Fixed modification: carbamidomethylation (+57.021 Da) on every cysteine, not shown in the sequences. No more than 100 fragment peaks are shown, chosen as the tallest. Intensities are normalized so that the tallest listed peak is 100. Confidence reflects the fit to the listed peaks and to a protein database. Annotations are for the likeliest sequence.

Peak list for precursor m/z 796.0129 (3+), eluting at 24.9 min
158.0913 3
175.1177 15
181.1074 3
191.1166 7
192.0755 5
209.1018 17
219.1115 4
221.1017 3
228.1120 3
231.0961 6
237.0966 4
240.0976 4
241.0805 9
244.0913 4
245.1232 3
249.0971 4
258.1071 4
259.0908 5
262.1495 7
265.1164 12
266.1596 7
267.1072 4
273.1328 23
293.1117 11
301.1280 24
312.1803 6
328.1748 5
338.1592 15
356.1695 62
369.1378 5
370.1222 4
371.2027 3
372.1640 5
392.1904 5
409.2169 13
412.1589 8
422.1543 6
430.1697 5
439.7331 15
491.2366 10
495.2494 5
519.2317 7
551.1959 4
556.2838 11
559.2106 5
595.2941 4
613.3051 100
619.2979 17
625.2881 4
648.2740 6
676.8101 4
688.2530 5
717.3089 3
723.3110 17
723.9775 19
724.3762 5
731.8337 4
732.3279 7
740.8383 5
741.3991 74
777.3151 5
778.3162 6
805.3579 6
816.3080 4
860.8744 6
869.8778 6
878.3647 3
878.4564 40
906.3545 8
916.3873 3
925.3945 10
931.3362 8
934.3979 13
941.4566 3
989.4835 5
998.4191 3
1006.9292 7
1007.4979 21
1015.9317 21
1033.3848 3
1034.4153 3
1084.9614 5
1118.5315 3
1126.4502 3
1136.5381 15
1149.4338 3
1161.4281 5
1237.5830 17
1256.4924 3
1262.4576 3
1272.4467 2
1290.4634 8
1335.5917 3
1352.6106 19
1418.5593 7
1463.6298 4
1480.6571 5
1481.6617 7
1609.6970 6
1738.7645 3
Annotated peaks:
y1	175.1177
y2	262.1495
y3	409.2169
y4	556.2838
y5	613.3051
y6	741.3991
y6²⁺	371.2027
y7	878.4564
y7²⁺	439.7331
y8	1007.4979
y9	1136.5381
y10	1237.5830
y10²⁺	619.2979
y11	1352.6106
y11²⁺	676.8101
y12	1480.6571
y12²⁺	740.8383
y13²⁺	805.3579
y14	1738.7645
y14²⁺	869.8778
y15²⁺	934.3979
y16²⁺	1015.9317
y17³⁺	723.3110
b2	219.1115
b3	356.1695
b4	519.2317
b5	648.2740
b6	777.3151
b7	906.3545
b8	1034.4153
b9	1149.4338
y1-NH3	158.0913
y2-NH3	245.1232
y3-NH3	392.1904
y5-H2O	595.2941
y6-NH3	724.3762
y8-H2O	989.4835
y8-H2O²⁺	495.2494
y9-H2O	1118.5315
y11-NH3	1335.5917
y12-H2O²⁺	731.8337
y12-NH3²⁺	732.3279
y14-H2O²⁺	860.8744
y15-H2O²⁺	925.3945
y16-H2O²⁺	1006.9292
b3-H2O	338.1592
b14-H2O²⁺	878.3647
a2	191.1166
a3	328.1748
a4	491.2366
AH-CO internal	181.1074
AH internal	209.1018
TE internal	231.0961
EQ-H2O internal	240.0976
EE-H2O internal	241.0805
QD internal	244.0913
EH-H2O internal	249.0971
EQ internal	258.1071
EE internal	259.0908
YE-CO internal	265.1164
HK internal	266.1596
EH internal	267.1072
HY-CO internal	273.1328
YE internal	293.1117
HY internal	301.1280
AHY internal	372.1640
HYE-H2O internal	412.1589
YEE internal	422.1543
HYE internal	430.1697
YEEE internal	551.1959
HYEE internal	559.2106
y12 13C	1481.6617
Peptide: FAHYEEEQDTEEHKGFFSR
Certainty: 99%
Mods: none; Calculated mass: 2385.0298 Da; Mass error: -5.4 ppm; Explained intensity: 86%; Bonds covered: 17 of 18; Source protein: PAS/PAC sensor protein (Fjoh_2525, A5FGW8); Taxon: Flavobacterium johnsoniae

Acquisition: The origin of the sample is Flavobacterium johnsoniae UW101. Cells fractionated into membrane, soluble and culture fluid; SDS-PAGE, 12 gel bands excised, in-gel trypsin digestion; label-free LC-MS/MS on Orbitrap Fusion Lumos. The sample was digested using trypsin. Spectrometer: Orbitrap Fusion Lumos.